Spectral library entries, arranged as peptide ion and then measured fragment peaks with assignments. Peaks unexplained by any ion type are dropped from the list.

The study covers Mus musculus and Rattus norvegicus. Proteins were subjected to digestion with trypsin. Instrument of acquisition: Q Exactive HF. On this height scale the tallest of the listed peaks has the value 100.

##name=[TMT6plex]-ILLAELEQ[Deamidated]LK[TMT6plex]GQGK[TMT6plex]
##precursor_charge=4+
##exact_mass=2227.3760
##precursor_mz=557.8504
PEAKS
201.086, 5.7 <int(AE)>
215.138, 9.9 <int(EL-CO)>
230.169, 100.0 <intact tag>
243.132, 9.9 <int(EL)>
315.257, 18.4 <a1>
343.252, 44.8 <b1>
376.273, 14.5 <y1>
433.294, 41.2 <y2>
456.335, 52.5 <b2>
471.347, 6.9 <int(LK[TMT6plex])>
488.318, 25.9 <y5 2+>
541.424, 5.7 <a3>
544.859, 16.2 <y6 2+>
561.352, 5.4 <y3>
569.419, 57.4 <b3>
600.389, 7.8 <int(Q[Deamidated]LK[TMT6plex])>
609.380, 35.8 <y7 2+>
618.374, 25.0 <y4>
640.456, 47.2 <b4>
665.395, 8.1 <y8-NH3 2+>
673.901, 27.5 <y8 2+>
730.444, 14.3 <y9 2+>
741.505, 9.1 <a5>
769.498, 85.6 <b5>
882.581, 12.2 <b6>
1011.623, 5.8 <b7>
How sure: near certain

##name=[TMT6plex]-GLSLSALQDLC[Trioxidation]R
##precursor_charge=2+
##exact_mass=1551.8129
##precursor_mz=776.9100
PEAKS
112.086, 5.0 <imm. R-NH3>
158.091, 7.5 <y1-NH3>
175.118, 100.0 <y1>
201.122, 2.6 <int(LS)>
230.169, 13.9 <intact tag>
259.195, 3.7 <a1>
287.190, 15.4 <b1>
326.111, 37.1 <y2>
372.278, 11.9 <a2>
400.273, 15.2 <b2>
439.194, 8.0 <y3>
459.309, 6.8 <a3>
469.294, 3.4 <b3-H2O>
487.305, 23.1 <b3>
554.220, 11.9 <y4>
572.394, 7.7 <a4>
582.376, 2.8 <b4-H2O>
600.388, 14.0 <b4>
659.424, 5.4 <a5>
664.268, 5.5 <y5-H2O>
665.251, 7.0 <y5-NH3>
669.411, 3.5 <b5-H2O>
687.420, 19.5 <b5>
730.462, 3.6 <a6>
740.447, 5.0 <b6-H2O>
758.456, 20.5 <b6>
795.362, 4.2 <y6>
871.540, 17.3 <b7>
999.598, 13.7 <b8>
1114.625, 19.8 <b9>
1227.709, 10.5 <b10>
How sure: very likely

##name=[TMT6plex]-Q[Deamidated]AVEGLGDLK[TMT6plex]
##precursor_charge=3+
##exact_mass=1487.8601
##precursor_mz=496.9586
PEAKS
143.117, 11.0 <int(AV-CO)>
171.112, 5.7 <int(AV)>
230.169, 80.2 <intact tag>
331.216, 12.5 <a1>
359.211, 34.1 <b1>
376.273, 100.0 <y1>
402.253, 14.1 <a2>
430.247, 51.4 <b2>
489.357, 47.9 <y2>
501.321, 9.2 <a3>
529.316, 34.0 <b3>
604.384, 14.9 <y3>
630.362, 4.2 <a4>
658.357, 26.1 <b4>
661.404, 35.9 <y4>
697.368, 4.4 <b5-H2O>
715.378, 60.8 <b5>
828.463, 5.9 <b6>
1000.511, 10.8 <b8>
How sure: near certain